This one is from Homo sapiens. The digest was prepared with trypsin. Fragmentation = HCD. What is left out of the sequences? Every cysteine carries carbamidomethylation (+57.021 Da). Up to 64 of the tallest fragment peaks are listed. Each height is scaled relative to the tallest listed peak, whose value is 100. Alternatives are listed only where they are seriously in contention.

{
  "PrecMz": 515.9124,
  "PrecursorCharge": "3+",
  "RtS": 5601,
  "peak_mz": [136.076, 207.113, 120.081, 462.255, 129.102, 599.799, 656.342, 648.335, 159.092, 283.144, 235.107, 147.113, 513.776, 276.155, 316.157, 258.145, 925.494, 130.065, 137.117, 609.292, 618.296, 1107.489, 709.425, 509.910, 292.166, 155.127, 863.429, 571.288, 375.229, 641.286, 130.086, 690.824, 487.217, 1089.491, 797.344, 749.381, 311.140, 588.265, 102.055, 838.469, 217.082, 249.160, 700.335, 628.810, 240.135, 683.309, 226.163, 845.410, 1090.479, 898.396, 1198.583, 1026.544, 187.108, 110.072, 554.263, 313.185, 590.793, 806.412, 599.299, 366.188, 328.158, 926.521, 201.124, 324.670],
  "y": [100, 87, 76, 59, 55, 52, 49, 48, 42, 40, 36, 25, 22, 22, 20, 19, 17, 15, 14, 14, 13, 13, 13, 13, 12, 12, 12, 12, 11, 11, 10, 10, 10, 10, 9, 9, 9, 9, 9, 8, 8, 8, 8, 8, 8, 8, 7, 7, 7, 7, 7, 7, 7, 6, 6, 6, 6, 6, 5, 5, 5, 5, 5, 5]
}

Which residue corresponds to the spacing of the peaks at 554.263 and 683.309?
The spacing of 129.046 matches glutamate (E), whose residue mass is 129.043.

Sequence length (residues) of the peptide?
13 residues.

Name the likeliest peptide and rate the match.
1. FYKN[Deamidated]EGGTWSVEK (0.99)

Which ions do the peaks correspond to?
102.055 [imm E]; 120.081 [imm F]; 129.102 [y1-H2O]; 130.086 [y1-NH3]; 136.076 [imm Y]; 147.113 [y1]; 159.092 [imm W]; 187.108 [int. SV]; 258.145 [y2-H2O]; 276.155 [y2]; 283.144 [a2]; 292.166 [int. YK]; 311.140 [b2]; 316.157 [y5-NH3(2+)]; 324.670 [y5(2+)]; 366.188 [y6-H2O(2+)]; 375.229 [y3]; 462.255 [y4]; 509.910 [precursor-H2O(3+)]; 554.263 [b4]; 609.292 [y11-H2O(2+)]; 618.296 [y11(2+)]; 648.335 [y5]; 683.309 [b5]; 690.824 [y12-H2O(2+)]; 749.381 [y6]; 797.344 [b7]; 806.412 [y7]; 845.410 [y8-H2O]; 863.429 [y8]; 898.396 [b8]; 1089.491 [y10-H2O]; 1090.479 [y10-NH3]; 1107.489 [y10]

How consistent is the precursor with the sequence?
With a calculated m/z of 515.9122, the error comes to +0.4 ppm.

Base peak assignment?
The peak at m/z 136.076 is the ion imm Y, which here means the immonium ion of tyrosine.

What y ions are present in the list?
y1, y2, y3, y4, y5, y6, y7, y8, y10 and y11.

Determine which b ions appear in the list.
b2, b4, b5, b7 and b8.